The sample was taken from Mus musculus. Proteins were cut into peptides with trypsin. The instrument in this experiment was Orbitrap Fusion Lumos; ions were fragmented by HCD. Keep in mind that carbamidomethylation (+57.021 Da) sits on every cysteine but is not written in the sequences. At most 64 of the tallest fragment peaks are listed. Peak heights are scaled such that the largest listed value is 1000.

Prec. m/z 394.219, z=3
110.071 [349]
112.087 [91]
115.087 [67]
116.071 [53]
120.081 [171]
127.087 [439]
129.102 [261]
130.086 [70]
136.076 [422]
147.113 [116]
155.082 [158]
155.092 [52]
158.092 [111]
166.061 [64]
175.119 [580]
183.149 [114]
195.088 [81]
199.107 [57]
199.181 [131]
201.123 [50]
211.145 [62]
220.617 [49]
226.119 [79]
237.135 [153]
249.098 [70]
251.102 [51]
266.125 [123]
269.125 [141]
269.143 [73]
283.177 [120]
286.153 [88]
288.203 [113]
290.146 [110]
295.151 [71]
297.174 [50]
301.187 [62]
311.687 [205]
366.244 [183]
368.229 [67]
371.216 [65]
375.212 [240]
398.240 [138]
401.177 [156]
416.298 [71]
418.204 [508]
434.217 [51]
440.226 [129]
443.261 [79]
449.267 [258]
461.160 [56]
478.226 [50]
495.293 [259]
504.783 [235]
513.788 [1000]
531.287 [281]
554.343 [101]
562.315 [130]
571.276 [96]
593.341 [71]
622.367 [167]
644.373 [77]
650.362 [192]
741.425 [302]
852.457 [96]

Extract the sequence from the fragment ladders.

The 3+ precursor ion, m/z 394.219, has neutral mass 1179.635 Da.

y series read C-terminus first; origin at water plus a proton (19.018):
y1 175.119: +156.101 = R
y2 290.146: +115.027 = D
y3 418.204: +128.058 = Q
y4 531.287: +113.083 = L/I
y5 644.373: +113.086 = L/I
y6 741.425: +97.052 = P
From: last y ion; to: whole peptide (MH+); difference: 439.22 = an unread stretch

b series, reading in from the N-terminus, initial value a proton (1.007):
b2 155.082: +154.075 = a gap (could be G + P, in either order)
b4 440.226: +285.144 = a gap (could be E + R, or V + W, in either order)
b6 650.362: +210.136 = a gap (could be L/I + P, in either order)

That gives <154.075><285.144>PLLQDR; these steps do not settle the rest. Mass does not tell L from I, so L stands for either.

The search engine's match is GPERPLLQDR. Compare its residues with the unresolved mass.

GP weighs 154.074, for the gap of 154.075.
ER weighs 285.144, for the gap of 285.144.
Calculated mass 1179.636 Da; observed 1179.635 Da.

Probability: 99%
Assignments:
- 112.087: Imm-R-17
- 127.087: a2
- 155.082: b2
- 158.092: y1-17
- 175.119: y1
- 183.149: int PL-28
- 211.145: int PL
- 220.617: b4^2+
- 269.143: b5^2+
- 286.153: int ER
- 290.146: y2
- 371.216: y6^2+
- 375.212: y9^3+
- 401.177: y3-17
- 418.204: y3
- 440.226: b4
- 449.267: y7^2+
- 504.783: y8-18^2+
- 513.788: y8^2+
- 531.287: y4
- 562.315: y9^2+
- 593.341: int PERPL
- 622.367: a6
- 644.373: y5
- 650.362: b6
- 741.425: y6